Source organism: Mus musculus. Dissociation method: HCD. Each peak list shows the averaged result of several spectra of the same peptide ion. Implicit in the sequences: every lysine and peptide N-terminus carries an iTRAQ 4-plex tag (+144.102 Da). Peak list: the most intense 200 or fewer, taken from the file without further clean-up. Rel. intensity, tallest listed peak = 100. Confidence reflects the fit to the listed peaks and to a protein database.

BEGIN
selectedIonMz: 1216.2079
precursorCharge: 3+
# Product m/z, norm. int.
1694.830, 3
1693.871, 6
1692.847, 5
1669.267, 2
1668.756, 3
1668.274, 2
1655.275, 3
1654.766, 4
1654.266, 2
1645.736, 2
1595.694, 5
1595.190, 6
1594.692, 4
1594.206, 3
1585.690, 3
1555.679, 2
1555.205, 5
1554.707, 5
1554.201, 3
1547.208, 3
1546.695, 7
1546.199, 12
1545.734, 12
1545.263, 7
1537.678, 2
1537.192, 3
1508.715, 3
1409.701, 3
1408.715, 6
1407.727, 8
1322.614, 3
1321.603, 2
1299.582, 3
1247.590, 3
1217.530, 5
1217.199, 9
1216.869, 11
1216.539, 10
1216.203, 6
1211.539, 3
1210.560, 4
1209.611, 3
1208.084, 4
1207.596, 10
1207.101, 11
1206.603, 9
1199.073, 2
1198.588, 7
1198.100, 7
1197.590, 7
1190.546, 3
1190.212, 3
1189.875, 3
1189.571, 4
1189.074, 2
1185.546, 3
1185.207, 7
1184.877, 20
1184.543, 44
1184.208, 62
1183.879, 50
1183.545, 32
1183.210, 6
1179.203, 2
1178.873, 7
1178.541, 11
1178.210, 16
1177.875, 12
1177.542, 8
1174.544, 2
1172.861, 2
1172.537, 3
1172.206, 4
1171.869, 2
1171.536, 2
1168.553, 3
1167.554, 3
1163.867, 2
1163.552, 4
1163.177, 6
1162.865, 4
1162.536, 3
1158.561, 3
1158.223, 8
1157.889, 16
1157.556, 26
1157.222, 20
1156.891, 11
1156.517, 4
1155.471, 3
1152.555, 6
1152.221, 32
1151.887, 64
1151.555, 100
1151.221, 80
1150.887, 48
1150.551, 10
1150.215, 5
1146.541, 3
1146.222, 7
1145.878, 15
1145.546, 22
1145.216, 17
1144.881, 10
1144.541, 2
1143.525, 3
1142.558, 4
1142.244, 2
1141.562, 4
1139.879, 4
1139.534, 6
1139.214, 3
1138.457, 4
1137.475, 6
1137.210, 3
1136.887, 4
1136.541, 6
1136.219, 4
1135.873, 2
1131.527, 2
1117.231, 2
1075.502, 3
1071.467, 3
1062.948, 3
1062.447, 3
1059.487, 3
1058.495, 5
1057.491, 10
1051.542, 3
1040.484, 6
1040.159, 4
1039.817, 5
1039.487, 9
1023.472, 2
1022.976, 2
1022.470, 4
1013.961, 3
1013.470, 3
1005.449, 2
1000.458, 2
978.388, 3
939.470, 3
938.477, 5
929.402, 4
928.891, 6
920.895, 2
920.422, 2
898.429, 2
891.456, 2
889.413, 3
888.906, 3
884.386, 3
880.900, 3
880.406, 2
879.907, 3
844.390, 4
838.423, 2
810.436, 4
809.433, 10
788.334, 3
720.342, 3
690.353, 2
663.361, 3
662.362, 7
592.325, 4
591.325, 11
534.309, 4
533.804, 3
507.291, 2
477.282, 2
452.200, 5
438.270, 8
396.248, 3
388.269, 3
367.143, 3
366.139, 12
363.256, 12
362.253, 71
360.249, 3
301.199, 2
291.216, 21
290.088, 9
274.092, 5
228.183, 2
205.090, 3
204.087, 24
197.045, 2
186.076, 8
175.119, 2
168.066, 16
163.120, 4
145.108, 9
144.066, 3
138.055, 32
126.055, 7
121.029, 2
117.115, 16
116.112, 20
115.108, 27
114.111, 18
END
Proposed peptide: HRS(+79.97)NSFSDEREFS(+79.97)APSTPTGTLEFAGGDAK
Confidence: 45%
Other candidates: HRSNS(+79.97)FSDEREFS(+79.97)APSTPTGTLEFAGGDAK (15%); HRS(+79.97)NSFSDEREFSAPST(+79.97)PTGTLEFAGGDAK (15%); HRS(+79.97)NSFSDEREFSAPS(+79.97)TPTGTLEFAGGDAK (10%); anything else (15%)
Localization is not certain.
Fragment assignments for the leading candidate: tag reporter = 114.111 | tag reporter = 115.108 | tag reporter = 116.112 | tag reporter = 117.115 | whole tag = 145.108 | y1 = 291.216 | y2 = 362.253 | y2 isotope = 363.256 | b2 = 438.270 | y3 = 477.282 | b3-H3PO4 = 507.291 | y4 = 534.309 | y5 = 591.325 | y5 isotope = 592.325 | y6 = 662.362 | y6 isotope = 663.361 | b5-H2O = 788.334 | y7 = 809.433 | y7 isotope = 810.436 | y16-NH3++ = 838.423 | b14-H3PO4++ = 928.891 | b14-H3PO4++ isotope = 929.402 | y8 = 938.477 | y8 isotope = 939.470 | y19++ = 1039.487 | y9 = 1051.542 | b8-H3PO4 = 1057.491 | b8-H3PO4 isotope = 1058.495 | b8-H3PO4 2nd isotope = 1059.487 | b17-H3PO4++ = 1071.467 | b8-H2O = 1137.475 | b8-NH3 = 1138.457 | b8 = 1155.471 | p-H3PO4+++ = 1183.545 | p-H3PO4+++ isotope = 1183.879 | p-H3PO4+++ 2nd isotope = 1184.208 | p-H3PO4+++ 3rd isotope = 1184.543 | y22-H3PO4++ = 1197.590 | y22-H3PO4++ isotope = 1198.100 | y22-H3PO4++ 2nd isotope = 1198.588 | y22-H3PO4++ 3rd isotope = 1199.073 | y11 = 1209.611 | p-NH3+++ = 1210.560 | p+++ = 1216.203 | p+++ isotope = 1216.539 | p+++ 2nd isotope = 1216.869 | p+++ 3rd isotope = 1217.199 | y13 = 1407.727 | y13 isotope = 1408.715 | y13 2nd isotope = 1409.701 | b27++ = 1585.690 | b28-H3PO4++ = 1594.206 | b28-H3PO4++ isotope = 1594.692 | b28-H3PO4++ 2nd isotope = 1595.190 | b28-H3PO4++ 3rd isotope = 1595.694 | y16 = 1692.847 | y16 isotope = 1693.871